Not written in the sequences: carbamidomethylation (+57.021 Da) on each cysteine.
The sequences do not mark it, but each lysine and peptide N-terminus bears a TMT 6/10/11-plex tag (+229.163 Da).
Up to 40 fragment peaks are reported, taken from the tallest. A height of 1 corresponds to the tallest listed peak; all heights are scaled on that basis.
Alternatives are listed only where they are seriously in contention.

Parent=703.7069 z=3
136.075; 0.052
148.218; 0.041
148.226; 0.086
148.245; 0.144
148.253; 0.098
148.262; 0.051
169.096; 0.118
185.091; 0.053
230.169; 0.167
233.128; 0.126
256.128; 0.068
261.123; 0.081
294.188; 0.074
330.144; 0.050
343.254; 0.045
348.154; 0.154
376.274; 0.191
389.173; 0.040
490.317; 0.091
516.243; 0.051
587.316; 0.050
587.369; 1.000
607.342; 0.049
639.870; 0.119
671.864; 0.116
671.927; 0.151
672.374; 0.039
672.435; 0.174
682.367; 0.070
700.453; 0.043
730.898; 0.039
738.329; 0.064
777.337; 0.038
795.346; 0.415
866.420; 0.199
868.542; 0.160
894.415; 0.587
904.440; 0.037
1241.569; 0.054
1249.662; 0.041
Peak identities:
y1: 376.274
y2: 490.317
y3: 587.369
y3 2+: 294.188
y4: 700.453
y6: 868.542
b5: 738.329
b6: 795.346
b7: 894.415
b10: 1241.569
b6-H2O: 777.337
a7: 866.420
int PA: 169.096
int SP: 185.091
int PY-CO: 233.128
int SPA: 256.128
int PY: 261.123
int PYS-H2O: 330.144
int PYS: 348.154
int PYSPA: 516.243
Y immonium: 136.075
tag ion: 230.169
Proposed peptide: SSCSSGVPYSPAIPNK
Chance of being right: 0.99
Modified residues: only the fixed ones
Calculated mass: 2108.0978 Da
Precursor error: +0.5 ppm
Bond coverage: 8 of 15
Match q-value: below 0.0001
Protein match: Exocyst complex component 7 (EXOC7, A0ABI7XY91)
Position in protein: 281-296
Stretches of unproven order: S1-S5, P8-S10, P11-A12

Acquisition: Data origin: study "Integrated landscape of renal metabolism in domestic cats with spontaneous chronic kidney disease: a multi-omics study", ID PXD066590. Derived from Felis catus. Experimental condition: material: kidney cortex. Protease: trypsin. Instrument: Orbitrap Fusion Lumos.